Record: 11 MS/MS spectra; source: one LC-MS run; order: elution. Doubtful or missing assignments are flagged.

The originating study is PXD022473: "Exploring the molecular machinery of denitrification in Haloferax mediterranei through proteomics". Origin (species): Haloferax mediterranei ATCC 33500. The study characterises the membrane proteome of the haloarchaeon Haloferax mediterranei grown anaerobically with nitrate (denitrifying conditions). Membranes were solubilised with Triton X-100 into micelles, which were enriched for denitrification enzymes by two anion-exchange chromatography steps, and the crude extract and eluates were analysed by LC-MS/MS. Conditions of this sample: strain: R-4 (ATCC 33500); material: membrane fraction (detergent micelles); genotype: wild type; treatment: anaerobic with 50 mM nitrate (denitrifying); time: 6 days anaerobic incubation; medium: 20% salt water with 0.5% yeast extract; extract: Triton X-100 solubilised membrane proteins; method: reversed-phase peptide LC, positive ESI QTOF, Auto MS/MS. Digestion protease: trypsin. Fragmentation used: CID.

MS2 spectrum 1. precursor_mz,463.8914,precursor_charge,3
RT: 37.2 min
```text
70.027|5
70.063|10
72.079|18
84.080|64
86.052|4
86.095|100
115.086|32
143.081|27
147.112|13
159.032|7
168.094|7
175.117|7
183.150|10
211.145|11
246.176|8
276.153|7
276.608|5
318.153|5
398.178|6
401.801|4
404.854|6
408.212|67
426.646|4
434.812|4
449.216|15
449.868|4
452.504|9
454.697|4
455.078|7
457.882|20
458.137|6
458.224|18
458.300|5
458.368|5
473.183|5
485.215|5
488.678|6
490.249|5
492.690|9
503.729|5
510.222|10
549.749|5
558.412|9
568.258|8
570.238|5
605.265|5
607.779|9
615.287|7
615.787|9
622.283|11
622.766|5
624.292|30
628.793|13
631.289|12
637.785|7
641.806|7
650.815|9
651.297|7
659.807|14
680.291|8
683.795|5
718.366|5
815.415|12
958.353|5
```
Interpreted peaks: none
ID: no confident match

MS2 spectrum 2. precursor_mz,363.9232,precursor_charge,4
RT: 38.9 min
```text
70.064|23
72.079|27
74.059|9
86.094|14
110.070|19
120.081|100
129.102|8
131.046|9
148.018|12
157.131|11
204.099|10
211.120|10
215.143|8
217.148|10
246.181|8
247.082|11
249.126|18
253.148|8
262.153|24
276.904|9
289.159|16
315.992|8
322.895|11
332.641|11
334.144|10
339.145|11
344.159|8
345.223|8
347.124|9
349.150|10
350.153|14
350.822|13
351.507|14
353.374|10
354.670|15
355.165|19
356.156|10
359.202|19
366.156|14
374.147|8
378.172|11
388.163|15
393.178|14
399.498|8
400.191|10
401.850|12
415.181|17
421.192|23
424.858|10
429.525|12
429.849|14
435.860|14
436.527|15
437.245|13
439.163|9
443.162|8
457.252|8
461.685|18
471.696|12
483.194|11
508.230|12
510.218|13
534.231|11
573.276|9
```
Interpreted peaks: none
ID: unassigned

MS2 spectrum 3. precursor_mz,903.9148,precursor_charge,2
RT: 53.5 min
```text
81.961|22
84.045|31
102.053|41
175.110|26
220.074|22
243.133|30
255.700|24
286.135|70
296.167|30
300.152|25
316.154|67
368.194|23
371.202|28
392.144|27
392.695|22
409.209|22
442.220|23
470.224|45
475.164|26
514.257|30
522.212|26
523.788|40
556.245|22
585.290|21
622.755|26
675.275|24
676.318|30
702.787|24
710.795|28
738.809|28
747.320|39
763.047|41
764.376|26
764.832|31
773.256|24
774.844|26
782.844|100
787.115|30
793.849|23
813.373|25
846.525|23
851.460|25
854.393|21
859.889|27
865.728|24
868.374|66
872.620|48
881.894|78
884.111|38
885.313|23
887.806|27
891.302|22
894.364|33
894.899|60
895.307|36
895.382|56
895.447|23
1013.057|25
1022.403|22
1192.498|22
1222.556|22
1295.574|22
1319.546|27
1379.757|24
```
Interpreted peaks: 316.154 (y3) | 514.257 (y5) | 585.290 (y6) | 894.364 (y9) | 1022.403 (y11) | 243.133 (b2) | 1222.556 (b12) | 895.447 (b9-18) | 894.899 (precursor-18^2+) | 895.382 (precursor-17^2+) | 84.045 (E-18 immonium)
ID: IEQAELTAGAEAAPTPEA, carrying a potassium ion in place of a proton (+37.956 Da) at an undetermined site, tentative, 40%

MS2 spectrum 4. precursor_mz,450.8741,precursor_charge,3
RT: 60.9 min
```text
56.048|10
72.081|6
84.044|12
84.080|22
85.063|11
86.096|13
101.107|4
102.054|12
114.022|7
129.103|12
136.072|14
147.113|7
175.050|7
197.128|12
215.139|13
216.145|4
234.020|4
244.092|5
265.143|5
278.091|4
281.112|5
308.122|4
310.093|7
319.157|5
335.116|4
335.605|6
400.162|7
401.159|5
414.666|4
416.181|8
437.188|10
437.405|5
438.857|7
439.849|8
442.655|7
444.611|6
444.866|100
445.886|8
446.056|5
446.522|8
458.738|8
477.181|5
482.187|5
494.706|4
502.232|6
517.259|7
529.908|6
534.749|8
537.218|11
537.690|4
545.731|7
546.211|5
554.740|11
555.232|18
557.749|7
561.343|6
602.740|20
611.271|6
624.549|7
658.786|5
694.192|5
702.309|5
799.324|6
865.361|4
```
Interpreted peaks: none
ID: unassigned

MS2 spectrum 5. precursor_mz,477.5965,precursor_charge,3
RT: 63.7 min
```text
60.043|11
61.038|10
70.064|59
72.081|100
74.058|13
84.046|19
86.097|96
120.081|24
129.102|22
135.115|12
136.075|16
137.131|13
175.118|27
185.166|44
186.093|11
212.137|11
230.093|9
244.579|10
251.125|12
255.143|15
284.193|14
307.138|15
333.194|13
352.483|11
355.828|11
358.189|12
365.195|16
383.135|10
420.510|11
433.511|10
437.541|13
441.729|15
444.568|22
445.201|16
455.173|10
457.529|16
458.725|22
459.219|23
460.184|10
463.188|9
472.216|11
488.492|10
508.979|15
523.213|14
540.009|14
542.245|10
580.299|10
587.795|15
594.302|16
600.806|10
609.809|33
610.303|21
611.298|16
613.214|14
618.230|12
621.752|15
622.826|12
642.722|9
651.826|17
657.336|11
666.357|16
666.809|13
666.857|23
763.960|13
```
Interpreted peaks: none
ID: not identified

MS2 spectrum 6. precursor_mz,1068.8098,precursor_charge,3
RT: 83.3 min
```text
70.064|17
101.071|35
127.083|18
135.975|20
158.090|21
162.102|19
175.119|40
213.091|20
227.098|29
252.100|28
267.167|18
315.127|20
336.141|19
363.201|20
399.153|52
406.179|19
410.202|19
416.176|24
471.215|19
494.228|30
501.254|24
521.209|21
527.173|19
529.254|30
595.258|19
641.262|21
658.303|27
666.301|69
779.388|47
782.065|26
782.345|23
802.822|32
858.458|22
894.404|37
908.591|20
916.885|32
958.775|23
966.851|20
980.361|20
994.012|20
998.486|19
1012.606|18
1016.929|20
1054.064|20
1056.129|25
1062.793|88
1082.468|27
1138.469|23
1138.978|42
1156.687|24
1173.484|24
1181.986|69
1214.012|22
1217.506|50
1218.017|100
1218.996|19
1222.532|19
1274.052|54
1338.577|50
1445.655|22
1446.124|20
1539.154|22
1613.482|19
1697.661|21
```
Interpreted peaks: none
ID: unidentified

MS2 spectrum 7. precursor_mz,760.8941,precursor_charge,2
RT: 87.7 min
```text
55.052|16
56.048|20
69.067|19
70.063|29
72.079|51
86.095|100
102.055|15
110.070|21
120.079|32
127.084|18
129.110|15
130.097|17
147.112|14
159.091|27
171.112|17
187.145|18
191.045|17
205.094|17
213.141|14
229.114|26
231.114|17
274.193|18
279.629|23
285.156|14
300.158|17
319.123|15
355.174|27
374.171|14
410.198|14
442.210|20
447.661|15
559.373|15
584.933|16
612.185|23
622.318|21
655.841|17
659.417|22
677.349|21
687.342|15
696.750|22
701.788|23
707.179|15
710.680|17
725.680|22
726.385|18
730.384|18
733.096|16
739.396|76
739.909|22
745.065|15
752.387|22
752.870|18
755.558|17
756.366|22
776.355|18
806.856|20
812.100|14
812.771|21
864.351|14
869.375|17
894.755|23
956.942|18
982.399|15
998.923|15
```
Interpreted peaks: none
ID: unassigned

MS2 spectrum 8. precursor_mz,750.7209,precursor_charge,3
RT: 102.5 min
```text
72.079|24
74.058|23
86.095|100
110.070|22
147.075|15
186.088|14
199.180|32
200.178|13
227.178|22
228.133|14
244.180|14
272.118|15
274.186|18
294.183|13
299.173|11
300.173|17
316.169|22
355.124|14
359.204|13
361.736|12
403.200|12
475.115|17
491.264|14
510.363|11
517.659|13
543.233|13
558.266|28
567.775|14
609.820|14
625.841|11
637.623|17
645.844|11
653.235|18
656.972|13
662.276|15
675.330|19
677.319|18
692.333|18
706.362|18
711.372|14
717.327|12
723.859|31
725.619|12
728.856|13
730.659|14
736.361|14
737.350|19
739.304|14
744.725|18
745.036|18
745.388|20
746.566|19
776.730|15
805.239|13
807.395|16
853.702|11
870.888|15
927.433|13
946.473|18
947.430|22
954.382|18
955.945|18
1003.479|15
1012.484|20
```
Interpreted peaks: 359.204 (y3) | 692.333 (y6) | 870.888 (y16^2+) | 927.433 (y17^2+) | 955.945 (y18^2+) | 1012.484 (y19^2+) | 675.330 (y19^3+) | 227.178 (b2) | 510.363 (b5) | 947.430 (y18-17^2+) | 1003.479 (y19-18^2+) | 199.180 (a2) | 745.036 (precursor-17^3+) | 86.095 (L/I immonium)
ID: LILGLLQPDTGSAQLFGEPSR + a calcium ion in place of two protons (+37.947 Da) (site open), tentative, 40%

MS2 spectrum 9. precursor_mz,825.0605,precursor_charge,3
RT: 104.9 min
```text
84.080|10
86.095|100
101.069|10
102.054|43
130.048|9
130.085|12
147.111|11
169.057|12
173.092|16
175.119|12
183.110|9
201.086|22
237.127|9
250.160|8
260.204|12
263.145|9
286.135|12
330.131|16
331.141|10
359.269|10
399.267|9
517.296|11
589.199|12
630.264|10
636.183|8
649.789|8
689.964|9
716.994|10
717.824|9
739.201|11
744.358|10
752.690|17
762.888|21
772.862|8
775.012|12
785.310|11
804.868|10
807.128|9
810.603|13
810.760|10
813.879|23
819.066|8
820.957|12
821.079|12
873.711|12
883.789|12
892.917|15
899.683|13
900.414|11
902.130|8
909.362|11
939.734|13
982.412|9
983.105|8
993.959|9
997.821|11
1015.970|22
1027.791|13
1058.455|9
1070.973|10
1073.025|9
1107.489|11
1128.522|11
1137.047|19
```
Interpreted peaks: none
ID: not identified

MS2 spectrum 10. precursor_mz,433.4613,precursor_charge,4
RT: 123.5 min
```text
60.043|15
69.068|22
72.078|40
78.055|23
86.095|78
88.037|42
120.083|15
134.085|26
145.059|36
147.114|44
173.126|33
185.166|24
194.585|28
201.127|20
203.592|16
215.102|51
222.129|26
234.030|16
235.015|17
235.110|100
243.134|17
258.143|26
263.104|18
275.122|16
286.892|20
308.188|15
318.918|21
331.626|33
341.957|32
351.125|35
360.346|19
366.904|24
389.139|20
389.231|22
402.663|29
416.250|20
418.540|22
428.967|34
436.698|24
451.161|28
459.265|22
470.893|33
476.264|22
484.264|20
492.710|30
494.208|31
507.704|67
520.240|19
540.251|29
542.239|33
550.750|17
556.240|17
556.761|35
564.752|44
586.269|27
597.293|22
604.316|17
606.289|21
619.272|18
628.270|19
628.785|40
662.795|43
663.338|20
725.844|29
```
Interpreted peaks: none
ID: no confident match

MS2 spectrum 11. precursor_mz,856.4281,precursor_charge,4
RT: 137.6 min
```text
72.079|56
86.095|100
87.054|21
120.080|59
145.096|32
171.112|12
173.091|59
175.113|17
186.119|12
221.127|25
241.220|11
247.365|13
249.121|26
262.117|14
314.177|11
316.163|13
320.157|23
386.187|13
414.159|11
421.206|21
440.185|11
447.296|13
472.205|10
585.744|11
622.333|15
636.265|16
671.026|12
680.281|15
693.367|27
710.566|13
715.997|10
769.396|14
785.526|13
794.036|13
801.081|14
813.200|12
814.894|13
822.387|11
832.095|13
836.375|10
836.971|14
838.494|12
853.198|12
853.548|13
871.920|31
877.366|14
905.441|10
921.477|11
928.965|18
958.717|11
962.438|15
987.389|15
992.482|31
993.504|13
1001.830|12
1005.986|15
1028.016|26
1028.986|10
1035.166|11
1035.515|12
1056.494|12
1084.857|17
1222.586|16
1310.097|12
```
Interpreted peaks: 622.333 (y5) | 693.367 (y6) | 921.477 (y8) | 822.387 (y15^2+) | 871.920 (y16^2+) | 992.482 (y19^2+) | 1028.016 (y20^2+) | 173.091 (b2) | 320.157 (b3) | 421.206 (b4) | 680.281 (b7) | 877.366 (b10-18) | 145.096 (a2) | 171.112 (int(VA)) | 221.127 (int(FT-28)) | 249.121 (int(FT)) | 262.117 (int(FN)) | 72.079 (V immonium) | 86.095 (L/I immonium) | 87.054 (N immonium) | 120.080 (F immonium)
ID: TAFTSGDAGSIFNVAGALVLNTADDADLASNFVR and a sodium ion in place of a proton (+21.982 Da), position not fixed by the fragments, tentative, 40%